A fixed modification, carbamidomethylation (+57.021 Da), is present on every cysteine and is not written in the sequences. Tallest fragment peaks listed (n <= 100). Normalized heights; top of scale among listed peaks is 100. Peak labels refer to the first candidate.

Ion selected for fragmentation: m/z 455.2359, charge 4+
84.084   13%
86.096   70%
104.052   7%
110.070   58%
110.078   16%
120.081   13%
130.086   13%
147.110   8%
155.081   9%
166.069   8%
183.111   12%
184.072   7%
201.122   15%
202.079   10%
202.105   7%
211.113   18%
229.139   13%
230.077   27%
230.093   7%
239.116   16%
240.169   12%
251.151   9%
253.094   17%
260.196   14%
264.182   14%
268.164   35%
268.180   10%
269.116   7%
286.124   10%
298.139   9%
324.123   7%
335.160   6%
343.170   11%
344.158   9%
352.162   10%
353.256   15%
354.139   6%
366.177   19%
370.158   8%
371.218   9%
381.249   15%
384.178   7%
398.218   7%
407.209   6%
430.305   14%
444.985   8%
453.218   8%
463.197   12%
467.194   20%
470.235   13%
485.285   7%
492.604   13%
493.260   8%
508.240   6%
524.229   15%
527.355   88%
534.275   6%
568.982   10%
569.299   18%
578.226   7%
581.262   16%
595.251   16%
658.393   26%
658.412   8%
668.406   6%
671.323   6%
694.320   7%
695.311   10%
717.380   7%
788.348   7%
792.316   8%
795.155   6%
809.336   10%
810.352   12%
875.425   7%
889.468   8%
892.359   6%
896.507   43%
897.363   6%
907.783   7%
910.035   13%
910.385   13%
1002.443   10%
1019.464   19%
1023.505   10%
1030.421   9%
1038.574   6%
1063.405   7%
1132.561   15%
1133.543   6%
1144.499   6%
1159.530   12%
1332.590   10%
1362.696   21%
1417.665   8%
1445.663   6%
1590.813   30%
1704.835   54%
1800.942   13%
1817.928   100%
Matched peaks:
ion	m/z
prec	1817.93
y5	527.36
imm. L/I	86.10
imm. H	110.07
y15	1704.84
y8	896.51
int PGL	268.16
y14	1590.81
y6	658.39
y12	1362.70
int HDVD	467.19
int DIH	366.18
int PGLL	381.25
y4	430.31
y2	260.20
y5 2+	264.18
y1-NH3	130.09
int HDV	352.16
int MPG	286.12
int THM	370.16
y1	147.11
a13	1417.67
imm. M	104.05
b13	1445.66
int DTH	354.14
First choice: LNDIHDVDTHMPGLLK, 99%
Matched intensity: 48% | Backbone bonds with an ion: 10 of 15 | Precursor neutral mass: 1816.914 Da | Order not shown by the fragments: D3-I4, H5-D8, T9-H10

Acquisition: Biological source: Schistosoma haematobium. Recorded for this sample: run type: fraction series; strain: Egyptian strain; extract: OFFGEL fraction, trypsin digest; fraction: 8. The sample was digested using trypsin. Spectra from TripleTOF 5600.